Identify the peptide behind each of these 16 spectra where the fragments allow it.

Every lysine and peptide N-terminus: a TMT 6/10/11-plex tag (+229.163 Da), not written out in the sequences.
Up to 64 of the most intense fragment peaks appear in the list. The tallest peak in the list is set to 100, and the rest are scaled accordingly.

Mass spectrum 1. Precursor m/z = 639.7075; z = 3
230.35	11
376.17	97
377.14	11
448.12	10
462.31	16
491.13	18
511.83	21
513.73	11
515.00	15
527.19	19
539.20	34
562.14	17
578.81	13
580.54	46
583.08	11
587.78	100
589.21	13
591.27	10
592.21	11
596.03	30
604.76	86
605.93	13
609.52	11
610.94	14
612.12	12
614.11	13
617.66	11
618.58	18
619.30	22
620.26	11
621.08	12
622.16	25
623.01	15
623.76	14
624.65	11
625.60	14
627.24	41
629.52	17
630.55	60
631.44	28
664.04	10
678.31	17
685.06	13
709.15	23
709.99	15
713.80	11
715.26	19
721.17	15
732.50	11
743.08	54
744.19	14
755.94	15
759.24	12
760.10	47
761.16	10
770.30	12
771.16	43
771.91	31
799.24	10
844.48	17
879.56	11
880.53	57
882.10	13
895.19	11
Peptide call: AGQHRGSATSLVFK
Probability correct: 85%
What each peak is:
376.17  y1
377.14  y1 M+1
462.31  b7++ or y6++
771.91  b13++

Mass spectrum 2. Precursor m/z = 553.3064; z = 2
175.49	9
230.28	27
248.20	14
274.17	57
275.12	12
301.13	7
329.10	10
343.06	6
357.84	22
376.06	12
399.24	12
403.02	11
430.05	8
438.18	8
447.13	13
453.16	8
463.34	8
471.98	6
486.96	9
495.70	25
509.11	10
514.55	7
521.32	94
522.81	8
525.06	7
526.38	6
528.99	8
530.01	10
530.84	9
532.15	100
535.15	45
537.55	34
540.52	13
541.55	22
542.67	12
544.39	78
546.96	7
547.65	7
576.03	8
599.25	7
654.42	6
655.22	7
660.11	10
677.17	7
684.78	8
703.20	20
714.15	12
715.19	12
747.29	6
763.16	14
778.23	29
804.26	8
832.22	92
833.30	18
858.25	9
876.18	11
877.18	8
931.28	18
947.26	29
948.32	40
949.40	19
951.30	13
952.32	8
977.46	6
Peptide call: LGSSEEVR
Probability correct: 90%
What each peak is:
274.17  y2
301.13  y5-H2O++
343.06  b1
403.02  y3
532.15  y4
544.39  p-H2O++
703.20  b5
763.16  y7
804.26  a6
832.22  b6
833.30  b6 M+1
931.28  b7

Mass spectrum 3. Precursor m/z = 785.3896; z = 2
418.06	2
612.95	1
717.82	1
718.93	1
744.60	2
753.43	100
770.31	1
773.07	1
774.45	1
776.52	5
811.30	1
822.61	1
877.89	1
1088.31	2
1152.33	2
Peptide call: GMPFGM(+15.99)GLGNTSR
Probability correct: 60%
What each peak is:
418.06  b2
1152.33  y11

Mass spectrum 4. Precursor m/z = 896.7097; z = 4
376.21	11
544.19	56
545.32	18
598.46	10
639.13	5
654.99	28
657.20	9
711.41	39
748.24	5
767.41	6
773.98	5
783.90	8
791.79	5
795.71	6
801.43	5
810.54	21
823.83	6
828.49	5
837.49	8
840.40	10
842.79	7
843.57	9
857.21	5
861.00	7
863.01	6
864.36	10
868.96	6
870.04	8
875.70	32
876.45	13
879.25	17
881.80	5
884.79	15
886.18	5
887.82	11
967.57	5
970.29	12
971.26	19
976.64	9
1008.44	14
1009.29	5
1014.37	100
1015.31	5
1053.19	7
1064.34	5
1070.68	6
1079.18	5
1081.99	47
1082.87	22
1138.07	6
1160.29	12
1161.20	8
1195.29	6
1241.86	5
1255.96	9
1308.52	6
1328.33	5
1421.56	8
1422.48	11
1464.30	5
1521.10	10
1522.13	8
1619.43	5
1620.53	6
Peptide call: GGSPYNQFDIIPGDTLGGHTGPAGDSWLPAK
Probability correct: 90%
What each peak is:
376.21  y1
544.19  y3
545.32  y3 M+1
598.46  y16+++ or b9++
654.99  b10++
657.20  y4
711.41  b11++
840.40  y15++
843.57  y5
884.79  y24+++
1081.99  y20++
1241.86  b23++
1308.52  b10
1421.56  b11
1464.30  b27++
1521.10  b28++

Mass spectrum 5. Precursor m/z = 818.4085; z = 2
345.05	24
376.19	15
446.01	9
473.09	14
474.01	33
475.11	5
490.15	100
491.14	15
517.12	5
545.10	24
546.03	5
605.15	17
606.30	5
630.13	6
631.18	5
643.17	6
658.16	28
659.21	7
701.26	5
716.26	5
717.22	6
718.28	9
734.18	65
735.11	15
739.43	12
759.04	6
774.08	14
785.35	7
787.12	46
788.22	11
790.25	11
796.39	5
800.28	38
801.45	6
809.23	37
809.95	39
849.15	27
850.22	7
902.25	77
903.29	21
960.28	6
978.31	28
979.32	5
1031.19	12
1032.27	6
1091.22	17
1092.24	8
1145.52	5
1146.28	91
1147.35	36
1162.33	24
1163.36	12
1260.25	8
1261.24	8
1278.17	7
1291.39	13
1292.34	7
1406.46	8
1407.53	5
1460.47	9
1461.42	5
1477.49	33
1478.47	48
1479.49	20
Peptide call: DEALEDEDNK
Probability correct: 99%
What each peak is:
345.05  b1
376.19  y1
446.01  a2
473.09  y2-NH3
474.01  b2
475.11  b2 M+1
490.15  y2
491.14  y2 M+1
517.12  a3
545.10  b3
546.03  b3 M+1
605.15  y3
606.30  y3 M+1
630.13  a4
658.16  b4
659.21  b4 M+1
716.26  y4-H2O
717.22  y4-NH3
734.18  y4
735.11  y4 M+1
787.12  b5
788.22  b5 M+1
809.23  p-H2O++
849.15  y5
850.22  y5 M+1
902.25  b6
903.29  b6 M+1
960.28  y6-H2O
978.31  y6
979.32  y6 M+1
1031.19  b7
1032.27  b7 M+1
1091.22  y7
1092.24  y7 M+1
1146.28  b8
1147.35  b8 M+1
1162.33  y8
1163.36  y8 M+1
1260.25  b9
1261.24  b9 M+1
1291.39  y9
1292.34  y9 M+1

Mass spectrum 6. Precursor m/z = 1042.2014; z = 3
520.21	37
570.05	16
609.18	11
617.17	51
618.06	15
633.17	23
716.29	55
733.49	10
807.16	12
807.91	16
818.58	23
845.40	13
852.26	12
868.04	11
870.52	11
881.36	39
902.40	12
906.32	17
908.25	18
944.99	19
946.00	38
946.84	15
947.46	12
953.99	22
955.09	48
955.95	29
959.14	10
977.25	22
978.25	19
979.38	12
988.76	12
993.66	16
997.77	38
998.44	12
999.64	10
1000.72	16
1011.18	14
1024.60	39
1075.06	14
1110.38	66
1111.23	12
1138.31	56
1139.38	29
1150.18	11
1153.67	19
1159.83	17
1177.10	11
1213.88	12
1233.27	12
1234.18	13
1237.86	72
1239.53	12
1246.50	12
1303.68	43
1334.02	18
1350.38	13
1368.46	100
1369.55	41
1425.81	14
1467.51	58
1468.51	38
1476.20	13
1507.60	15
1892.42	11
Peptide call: DYDALFPVAEDISLLQQASSVLDETR
Probability correct: 90%
What each peak is:
520.21  y4
617.17  y11++
633.17  y5
807.16  b5
906.32  y8
977.25  y9
1110.38  b18++
1153.67  b19++
1159.83  y21++
1233.27  y11
1237.86  b21-H2O++
1246.50  b21++
1350.38  b10
1476.20  b25++

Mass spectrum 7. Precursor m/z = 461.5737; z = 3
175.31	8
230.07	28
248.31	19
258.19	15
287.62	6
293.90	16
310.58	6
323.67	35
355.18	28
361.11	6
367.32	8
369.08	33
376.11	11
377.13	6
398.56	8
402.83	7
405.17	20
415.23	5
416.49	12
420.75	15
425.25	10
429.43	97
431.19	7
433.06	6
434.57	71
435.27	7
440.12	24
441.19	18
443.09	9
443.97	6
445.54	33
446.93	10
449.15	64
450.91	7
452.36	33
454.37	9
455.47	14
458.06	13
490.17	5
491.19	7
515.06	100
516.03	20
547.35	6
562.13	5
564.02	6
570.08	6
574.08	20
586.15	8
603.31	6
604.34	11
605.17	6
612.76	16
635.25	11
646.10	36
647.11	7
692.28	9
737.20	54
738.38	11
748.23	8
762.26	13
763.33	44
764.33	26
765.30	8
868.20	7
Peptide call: SAWYMGPVSR
Probability correct: 99%
What each peak is:
258.19  y5++
323.67  y6++
361.11  y3
405.17  y7++
434.57  b5++
440.12  y4-H2O
455.47  p-H2O+++
458.06  y4
515.06  y5
516.03  y5 M+1
574.08  b3
646.10  y6
647.11  y6 M+1
737.20  b4
738.38  b4 M+1
868.20  b5

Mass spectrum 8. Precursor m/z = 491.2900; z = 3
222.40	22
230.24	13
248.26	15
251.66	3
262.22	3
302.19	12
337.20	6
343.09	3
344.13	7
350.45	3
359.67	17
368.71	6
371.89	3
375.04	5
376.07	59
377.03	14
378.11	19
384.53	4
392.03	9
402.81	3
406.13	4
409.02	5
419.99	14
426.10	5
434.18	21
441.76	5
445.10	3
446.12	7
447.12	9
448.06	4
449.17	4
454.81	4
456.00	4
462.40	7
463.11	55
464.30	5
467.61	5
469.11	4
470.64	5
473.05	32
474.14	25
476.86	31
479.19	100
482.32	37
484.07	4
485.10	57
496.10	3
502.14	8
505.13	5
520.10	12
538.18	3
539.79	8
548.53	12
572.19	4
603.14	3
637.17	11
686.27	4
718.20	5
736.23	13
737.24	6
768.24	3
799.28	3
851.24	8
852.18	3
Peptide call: LFFVDTGSK
Probability correct: 99%
What each peak is:
302.19  y4-H2O++
343.09  b1
359.67  b4-H2O++ or y5-H2O++
376.07  y1
377.03  y1 M+1
426.10  b5++
445.10  y2-H2O
446.12  y2-NH3
463.11  y2
464.30  y2 M+1
476.86  b6++
485.10  p-H2O+++
502.14  y3-H2O
505.13  b7++
520.10  y3
548.53  b8++
637.17  b3
736.23  y5 or b4
851.24  b5
852.18  b5 M+1

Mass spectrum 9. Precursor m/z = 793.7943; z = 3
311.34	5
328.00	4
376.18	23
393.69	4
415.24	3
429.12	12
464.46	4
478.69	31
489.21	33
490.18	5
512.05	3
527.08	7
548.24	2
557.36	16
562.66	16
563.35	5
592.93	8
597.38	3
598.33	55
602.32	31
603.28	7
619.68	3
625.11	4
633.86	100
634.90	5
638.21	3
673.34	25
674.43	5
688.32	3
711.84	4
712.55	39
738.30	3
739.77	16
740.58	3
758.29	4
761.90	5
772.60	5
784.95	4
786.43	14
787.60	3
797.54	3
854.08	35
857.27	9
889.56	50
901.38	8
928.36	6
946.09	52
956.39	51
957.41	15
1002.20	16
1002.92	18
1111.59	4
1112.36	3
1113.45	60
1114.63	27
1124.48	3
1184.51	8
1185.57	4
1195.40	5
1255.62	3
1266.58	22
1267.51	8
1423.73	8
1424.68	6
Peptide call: REEAAAVPAAAPDDLALLK
Probability correct: 99%
What each peak is:
376.18  y1
429.12  b6++
478.69  b7++
489.21  y2
490.18  y2 M+1
527.08  b8++
557.36  y8++
562.66  b9++
592.93  y9++
598.33  b10++
602.32  y3
603.28  y3 M+1
633.86  b11++
673.34  y4
674.43  y4 M+1
712.55  y12++
739.77  b13++
758.29  a5
761.90  y13++
786.43  y5
787.60  y5 M+1
854.08  b15++
857.27  b6
889.56  b16++
901.38  y6
946.09  b17++
956.39  b7
957.41  b7 M+1
1002.92  b18++
1113.45  y8
1114.63  y8 M+1
1124.48  b9
1184.51  y9
1185.57  y9 M+1
1195.40  b10
1255.62  y10
1266.58  b11
1267.51  b11 M+1
1423.73  y12
1424.68  y12 M+1

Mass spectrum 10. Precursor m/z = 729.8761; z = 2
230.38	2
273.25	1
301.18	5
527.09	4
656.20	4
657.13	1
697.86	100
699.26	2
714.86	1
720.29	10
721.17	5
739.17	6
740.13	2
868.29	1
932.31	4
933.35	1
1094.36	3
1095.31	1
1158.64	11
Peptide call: APEPDLM(+15.99)SPTR
Probability correct: 90%
What each peak is:
301.18  b1
527.09  b3
720.29  y6
739.17  b5
740.13  b5 M+1
932.31  y8
933.35  y8 M+1
1158.64  y10

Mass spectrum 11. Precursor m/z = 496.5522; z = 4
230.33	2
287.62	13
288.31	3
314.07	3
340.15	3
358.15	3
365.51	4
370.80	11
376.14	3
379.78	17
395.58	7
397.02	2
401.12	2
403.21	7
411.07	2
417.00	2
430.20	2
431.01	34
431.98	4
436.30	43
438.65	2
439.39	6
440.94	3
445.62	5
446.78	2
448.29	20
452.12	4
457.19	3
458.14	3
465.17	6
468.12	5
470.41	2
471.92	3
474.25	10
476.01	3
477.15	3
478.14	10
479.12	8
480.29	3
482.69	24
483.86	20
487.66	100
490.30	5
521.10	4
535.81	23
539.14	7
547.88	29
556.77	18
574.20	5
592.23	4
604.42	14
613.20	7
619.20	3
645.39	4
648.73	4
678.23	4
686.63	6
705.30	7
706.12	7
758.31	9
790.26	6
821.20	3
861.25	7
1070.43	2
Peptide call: GAVSTLLQAPELPTK
Probability correct: 99%
What each peak is:
287.62  y3++
358.15  b2
376.14  y1
379.78  b6++
436.30  b7++
439.39  b3-H2O
535.81  b9++
547.88  y8-H2O++
556.77  y8++
604.42  y9-H2O++
645.39  b5
758.31  b6

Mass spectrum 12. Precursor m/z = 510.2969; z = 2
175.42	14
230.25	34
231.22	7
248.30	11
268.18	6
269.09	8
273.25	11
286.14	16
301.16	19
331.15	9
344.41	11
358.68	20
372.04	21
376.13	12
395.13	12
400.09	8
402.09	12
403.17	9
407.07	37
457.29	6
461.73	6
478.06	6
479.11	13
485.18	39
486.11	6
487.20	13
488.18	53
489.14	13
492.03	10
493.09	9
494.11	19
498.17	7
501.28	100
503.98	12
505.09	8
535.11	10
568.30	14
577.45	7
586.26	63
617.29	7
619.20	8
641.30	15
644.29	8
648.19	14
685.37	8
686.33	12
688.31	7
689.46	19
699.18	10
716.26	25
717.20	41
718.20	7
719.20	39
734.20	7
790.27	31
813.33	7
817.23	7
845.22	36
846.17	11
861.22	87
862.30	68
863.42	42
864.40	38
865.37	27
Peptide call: AAITMQR
Probability correct: 98%
What each peak is:
268.18  y4++
273.25  a1
301.16  b1
372.04  b2
457.29  a3
485.18  b3
486.11  b3 M+1
501.28  p-H2O++
535.11  y4
568.30  b4-H2O
586.26  b4
648.19  y5
699.18  b5-H2O
717.20  b5
718.20  b5 M+1
719.20  y6
845.22  b6
846.17  b6 M+1

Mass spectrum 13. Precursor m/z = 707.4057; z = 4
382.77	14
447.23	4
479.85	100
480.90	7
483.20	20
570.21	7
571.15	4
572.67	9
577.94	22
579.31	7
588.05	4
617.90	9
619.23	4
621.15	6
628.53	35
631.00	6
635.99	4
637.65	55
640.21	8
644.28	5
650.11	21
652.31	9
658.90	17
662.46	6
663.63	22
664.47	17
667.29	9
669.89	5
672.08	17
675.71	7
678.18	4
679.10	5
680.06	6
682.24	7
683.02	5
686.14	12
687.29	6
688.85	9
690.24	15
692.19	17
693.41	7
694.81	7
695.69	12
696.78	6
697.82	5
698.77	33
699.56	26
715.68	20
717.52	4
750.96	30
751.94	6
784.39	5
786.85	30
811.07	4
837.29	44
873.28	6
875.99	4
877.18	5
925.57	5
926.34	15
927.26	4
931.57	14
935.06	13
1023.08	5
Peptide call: TLSSPSLQTDGIAATPVPPPPPPK
Probability correct: 90%
What each peak is:
382.77  y5++
479.85  y7++
577.94  y9++
628.53  y10++
667.29  y4
715.68  b12++
750.96  b13++
786.85  b14++
837.29  b15++
935.06  b17++

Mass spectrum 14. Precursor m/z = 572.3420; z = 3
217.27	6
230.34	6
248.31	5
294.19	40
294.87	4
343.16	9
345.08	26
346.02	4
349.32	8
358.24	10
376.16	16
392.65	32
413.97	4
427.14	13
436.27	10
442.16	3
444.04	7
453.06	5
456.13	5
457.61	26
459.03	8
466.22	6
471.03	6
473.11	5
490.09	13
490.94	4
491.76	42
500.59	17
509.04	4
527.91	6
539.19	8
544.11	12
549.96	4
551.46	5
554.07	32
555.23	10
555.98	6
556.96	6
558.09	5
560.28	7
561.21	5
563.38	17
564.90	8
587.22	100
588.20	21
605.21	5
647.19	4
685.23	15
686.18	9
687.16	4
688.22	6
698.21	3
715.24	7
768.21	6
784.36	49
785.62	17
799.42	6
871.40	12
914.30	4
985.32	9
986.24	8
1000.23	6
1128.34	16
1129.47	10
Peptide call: LQTLVSEQPNK
Probability correct: 99%
What each peak is:
294.19  y3++
343.16  b1
358.24  y4++
376.16  y1
392.65  b5++
427.14  b6-H2O++
436.27  b6++
457.61  y6-NH3++ or y6-H2O++
466.22  y6++
471.03  b2
473.11  y2-NH3
490.09  y2
490.94  y2 M+1
491.76  b7-H2O++
500.59  b7++
563.38  y8-H2O++
564.90  b8++
587.22  y3
588.20  y3 M+1
685.23  b4
715.24  y4
784.36  b5
871.40  b6
914.30  y6-NH3

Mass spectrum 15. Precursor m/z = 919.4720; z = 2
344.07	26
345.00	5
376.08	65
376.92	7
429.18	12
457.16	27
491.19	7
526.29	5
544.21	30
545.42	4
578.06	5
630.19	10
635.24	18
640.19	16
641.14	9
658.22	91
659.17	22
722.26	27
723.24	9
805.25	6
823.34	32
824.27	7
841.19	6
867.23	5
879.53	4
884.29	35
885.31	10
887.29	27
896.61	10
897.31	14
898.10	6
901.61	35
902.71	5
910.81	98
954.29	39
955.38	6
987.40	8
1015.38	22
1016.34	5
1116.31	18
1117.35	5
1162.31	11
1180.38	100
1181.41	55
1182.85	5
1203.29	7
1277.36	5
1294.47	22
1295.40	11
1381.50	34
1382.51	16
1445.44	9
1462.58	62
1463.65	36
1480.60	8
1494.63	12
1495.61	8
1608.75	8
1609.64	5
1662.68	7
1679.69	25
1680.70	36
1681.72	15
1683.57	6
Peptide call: NLSNPEMTSGSDK
Probability correct: 99%
What each peak is:
344.07  b1
376.08  y1
376.92  y1 M+1
429.18  a2
457.16  b2
491.19  y2
526.29  b3-H2O
544.21  b3
578.06  y3
630.19  a4
635.24  y4
640.19  b4-H2O
658.22  b4
659.17  b4 M+1
722.26  y5
723.24  y5 M+1
805.25  y6-H2O
823.34  y6
824.27  y6 M+1
867.23  b6-NH3
884.29  b6
885.31  b6 M+1
910.81  p-H2O++
954.29  y7
955.38  y7 M+1
987.40  a7
1015.38  b7
1016.34  b7 M+1
1116.31  b8
1117.35  b8 M+1
1180.38  y9
1181.41  y9 M+1
1277.36  y10-NH3
1294.47  y10
1295.40  y10 M+1
1381.50  y11
1382.51  y11 M+1
1445.44  b12-NH3
1462.58  b12
1463.65  b12 M+1
1494.63  y12
1495.61  y12 M+1

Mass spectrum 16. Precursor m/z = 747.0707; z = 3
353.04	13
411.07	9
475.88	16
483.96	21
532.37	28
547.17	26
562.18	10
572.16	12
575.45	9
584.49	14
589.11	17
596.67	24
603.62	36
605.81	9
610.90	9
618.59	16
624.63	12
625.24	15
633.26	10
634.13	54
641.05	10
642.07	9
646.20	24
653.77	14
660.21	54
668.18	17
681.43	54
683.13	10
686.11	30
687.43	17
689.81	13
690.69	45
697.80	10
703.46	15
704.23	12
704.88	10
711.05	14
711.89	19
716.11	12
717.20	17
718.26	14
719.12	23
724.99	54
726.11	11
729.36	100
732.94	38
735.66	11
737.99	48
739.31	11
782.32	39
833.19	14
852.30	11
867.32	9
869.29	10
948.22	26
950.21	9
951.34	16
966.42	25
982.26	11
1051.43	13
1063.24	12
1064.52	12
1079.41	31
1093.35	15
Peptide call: VGWPLPAIEVDFPEGIDR
Probability correct: 90%
What each peak is:
572.16  b3
589.11  y5
596.67  b9++
646.20  b10++
668.18  y6-H2O
686.11  y6
729.36  y13++
782.32  b5
833.19  y7
948.22  y8

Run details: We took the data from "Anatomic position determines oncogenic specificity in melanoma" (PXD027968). The origin of the sample is Homo sapiens. Recorded for this sample: strain: WM3918; material: melanoma cells; genotype: CRKL overexpression; extract: anti-V5 immunoprecipitation; multiplexed groups: V5-tagged CRKL bait (6 replicates) and untagged CRKL control (5 replicates). The proteins were cleaved with trypsin. For these measurements the instrument was Orbitrap Fusion Lumos and fragmentation was done by CID. Fragment tolerance: 0.5 m/z.